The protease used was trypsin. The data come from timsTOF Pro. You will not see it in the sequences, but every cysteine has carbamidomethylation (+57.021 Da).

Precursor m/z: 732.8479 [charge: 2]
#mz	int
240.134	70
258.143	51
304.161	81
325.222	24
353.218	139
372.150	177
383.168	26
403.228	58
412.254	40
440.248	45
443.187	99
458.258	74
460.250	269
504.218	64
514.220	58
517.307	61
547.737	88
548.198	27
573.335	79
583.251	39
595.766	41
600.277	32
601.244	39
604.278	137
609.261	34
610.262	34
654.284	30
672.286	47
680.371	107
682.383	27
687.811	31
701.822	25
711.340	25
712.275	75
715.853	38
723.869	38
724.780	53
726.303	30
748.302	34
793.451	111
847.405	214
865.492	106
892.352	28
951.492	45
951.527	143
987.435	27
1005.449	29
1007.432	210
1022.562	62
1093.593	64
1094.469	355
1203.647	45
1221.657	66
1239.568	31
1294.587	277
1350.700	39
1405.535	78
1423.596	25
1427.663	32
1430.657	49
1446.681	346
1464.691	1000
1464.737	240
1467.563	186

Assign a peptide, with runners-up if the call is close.
GLSLSCNCIGVER
Chance of being right: 0.99
Alternative assignments: none

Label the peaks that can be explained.
b3-H2O: 240.134
b3: 258.143
y2: 304.161
b4-H2O: 353.218
y3: 403.228
b5-H2O: 440.248
b5: 458.258
y4: 460.250
y8^2: 504.218
y9^2: 547.737
y5: 573.335
y10-NH3^2: 595.766
b6-H2O: 600.277
y10^2: 604.278
y7: 847.405
b8: 892.352
b9-H2O: 987.435
b9: 1005.449
y8: 1007.432
y9: 1094.469
y11: 1294.587
parent: 1464.691

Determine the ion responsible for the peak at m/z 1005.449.
The annotation at m/z 1005.449 is b9, which stands for the first 9 residues (GLSLSCNCI), charge 1+.

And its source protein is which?
Methylamine utilisation protein MauE domain-containing protein (Amuc_0538, B2UP06), residues 101 to 113.